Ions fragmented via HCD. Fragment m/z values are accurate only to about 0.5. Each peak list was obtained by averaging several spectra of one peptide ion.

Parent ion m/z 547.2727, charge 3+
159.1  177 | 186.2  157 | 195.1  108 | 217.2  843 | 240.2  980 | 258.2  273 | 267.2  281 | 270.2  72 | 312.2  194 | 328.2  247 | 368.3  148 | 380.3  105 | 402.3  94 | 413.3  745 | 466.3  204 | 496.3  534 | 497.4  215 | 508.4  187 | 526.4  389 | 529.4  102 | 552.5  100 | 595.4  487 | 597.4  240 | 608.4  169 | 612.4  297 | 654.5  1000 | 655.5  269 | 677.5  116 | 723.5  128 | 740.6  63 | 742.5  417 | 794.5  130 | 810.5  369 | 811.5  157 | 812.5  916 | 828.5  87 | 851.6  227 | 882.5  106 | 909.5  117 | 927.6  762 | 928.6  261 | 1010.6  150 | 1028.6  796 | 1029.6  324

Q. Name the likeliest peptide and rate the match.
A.
1. QQAAGGVTDASGALHEK	99%

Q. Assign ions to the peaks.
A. 240.2 -> b2-NH3, 258.2 -> y2-H2O, 328.2 -> b3, 413.3 -> y3, 496.3 -> b6-NH3, 497.4 -> b6-NH3 M+1, 508.4 -> y4-H2O, 526.4 -> y4, 595.4 -> b7-NH3, 597.4 -> y5, 612.4 -> b7, 654.5 -> y6, 655.5 -> y6 M+1, 723.5 -> y7-H2O, 794.5 -> y8-H2O, 810.5 -> b9-H2O, 811.5 -> b9-H2O M+1, 812.5 -> y8, 828.5 -> b9, 882.5 -> b10-NH3, 909.5 -> y9-H2O, 927.6 -> y9, 928.6 -> y9 M+1, 1010.6 -> y10-H2O, 1028.6 -> y10, 1029.6 -> y10 M+1

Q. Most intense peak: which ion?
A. The peak at m/z 654.5 is assigned to y6, which represents the last 6 residues (GALHEK), charge 1+.

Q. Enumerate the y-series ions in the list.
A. y3, y4, y5, y6, y8, y9 and y10.